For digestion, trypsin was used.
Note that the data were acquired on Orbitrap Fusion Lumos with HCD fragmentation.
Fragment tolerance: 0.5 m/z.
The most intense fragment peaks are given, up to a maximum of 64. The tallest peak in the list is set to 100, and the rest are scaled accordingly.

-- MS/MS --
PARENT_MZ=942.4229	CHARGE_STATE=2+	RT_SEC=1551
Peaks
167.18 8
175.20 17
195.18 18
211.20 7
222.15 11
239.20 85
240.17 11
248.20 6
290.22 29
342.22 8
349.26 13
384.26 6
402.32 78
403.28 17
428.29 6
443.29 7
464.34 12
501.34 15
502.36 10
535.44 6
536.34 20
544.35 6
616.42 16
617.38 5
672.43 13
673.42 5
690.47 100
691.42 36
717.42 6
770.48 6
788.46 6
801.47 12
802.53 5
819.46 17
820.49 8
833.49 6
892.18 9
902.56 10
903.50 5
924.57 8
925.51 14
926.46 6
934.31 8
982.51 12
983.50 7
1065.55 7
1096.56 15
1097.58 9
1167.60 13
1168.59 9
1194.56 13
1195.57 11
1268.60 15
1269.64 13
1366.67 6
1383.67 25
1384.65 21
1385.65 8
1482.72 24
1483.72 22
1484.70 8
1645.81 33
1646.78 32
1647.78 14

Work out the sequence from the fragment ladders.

Neutral precursor mass: 1882.831 Da, from m/z 942.4229 at charge 2+.

y ions: C-terminus first, starting mass water plus a proton (19.018):
y2 248.20: +229.18 = possibly D + N, or K/Q + T (order not shown)
y3 349.26: +101.06 = T
y4 464.34: +115.08 = D
y6 690.47: +226.13 = possibly E + P, or L/I + L/I (order not shown)
y7 819.46: +128.99 = E
y8 982.51: +163.05 = Y
y9 1096.56: +114.05 = N
y10 1167.60: +71.04 = A
y11 1268.60: +101.00 = T
y12 1383.67: +115.07 = D
y13 1482.72: +99.05 = V
y14 1645.81: +163.09 = Y
Last y -> MH+ (whole peptide): 238.03 = possibly H + T (order not shown)

b series, reading in from the N-terminus, initial value a proton (1.007):
b2 239.20: +238.19 = possibly H + T (order not shown)
b3 402.32: +163.12 = Y
b4 501.34: +99.02 = V
b5 616.42: +115.08 = D
b6 717.42: +101.00 = T
b7 788.46: +71.04 = A
b8 902.56: +114.10 = N
b9 1065.55: +162.99 = Y
b10 1194.56: +129.01 = E

The steps fix [238.19]YVDTANYE[226.13]DT[229.18], where a mass stands for residues that they leave open.

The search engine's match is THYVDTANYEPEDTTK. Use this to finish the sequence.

238.19: TH, 238.107 by calculation
226.13: PE, 226.095 by calculation
229.18: TK, 229.143 by calculation
Calculated mass 1882.822 Da; observed 1882.831 Da.

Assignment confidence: high, 99%
Assignments:
ion	m/z
a2	211.20
b2-17	222.15
b2	239.20
y2	248.20
y3	349.26
b3-18	384.26
b3	402.32
b3 13C	403.28
y4	464.34
b4	501.34
b5	616.42
b5 13C	617.38
y6-18	672.43
y6	690.47
y6 13C	691.42
b6	717.42
b7-18	770.48
b7	788.46
y7-18	801.47
y7-18 13C	802.53
y7	819.46
y7 13C	820.49
y15^2	892.18
b8	902.56
b8 13C	903.50
precursor-17^2	934.31
y8	982.51
y8 13C	983.50
b9	1065.55
y9	1096.56
y9 13C	1097.58
y10	1167.60
y10 13C	1168.59
b10	1194.56
b10 13C	1195.57
y11	1268.60
y11 13C	1269.64
y12-17	1366.67
y12	1383.67
y12 13C	1384.65
y13	1482.72
y13 13C	1483.72
y14	1645.81
y14 13C	1646.78